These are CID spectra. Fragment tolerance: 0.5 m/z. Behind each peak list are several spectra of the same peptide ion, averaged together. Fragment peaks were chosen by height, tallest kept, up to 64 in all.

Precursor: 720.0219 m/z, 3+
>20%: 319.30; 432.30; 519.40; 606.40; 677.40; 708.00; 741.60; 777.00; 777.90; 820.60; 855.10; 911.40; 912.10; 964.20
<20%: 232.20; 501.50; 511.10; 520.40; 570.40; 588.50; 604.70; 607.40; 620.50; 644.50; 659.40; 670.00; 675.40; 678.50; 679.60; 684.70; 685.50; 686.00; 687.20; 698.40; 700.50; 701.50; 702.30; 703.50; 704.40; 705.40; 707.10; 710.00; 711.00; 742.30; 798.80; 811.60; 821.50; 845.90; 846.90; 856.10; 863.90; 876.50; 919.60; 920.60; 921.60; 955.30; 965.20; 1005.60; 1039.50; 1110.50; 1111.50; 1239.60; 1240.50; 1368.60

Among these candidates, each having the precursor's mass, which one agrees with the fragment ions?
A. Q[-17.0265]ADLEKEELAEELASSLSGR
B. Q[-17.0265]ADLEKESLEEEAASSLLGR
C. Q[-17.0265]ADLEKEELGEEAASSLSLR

Answer: A, Q[-17.0265]ADLEKEELAEELASSLSGR.

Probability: 0.99
Ion assignments:
- 964.20: b18(2+)
- 777.00: b14(2+)
- 911.40: b17-H2O(2+)
- 855.10: b16-H2O(2+)
- 606.40: y6
- 820.60: b15(2+)
- 741.60: b13(2+)
- 319.30: y3
- 677.40: y7
- 519.40: y5
- 432.30: y4
- 920.60: b17(2+)
- 684.70: b12(2+)
- 232.20: y2
- 659.40: y7-H2O or y18(3+)
- 607.40: y6 isotope
- 678.50: y7 isotope
- 1110.50: b10
- 1239.60: b11
- 1368.60: b12
- 811.60: b15-H2O(2+)
- 1039.50: b9
- 620.50: b11(2+)
- 1111.50: b10 isotope
- 863.90: b16(2+)
- 1240.50: b11 isotope
- 919.60: y9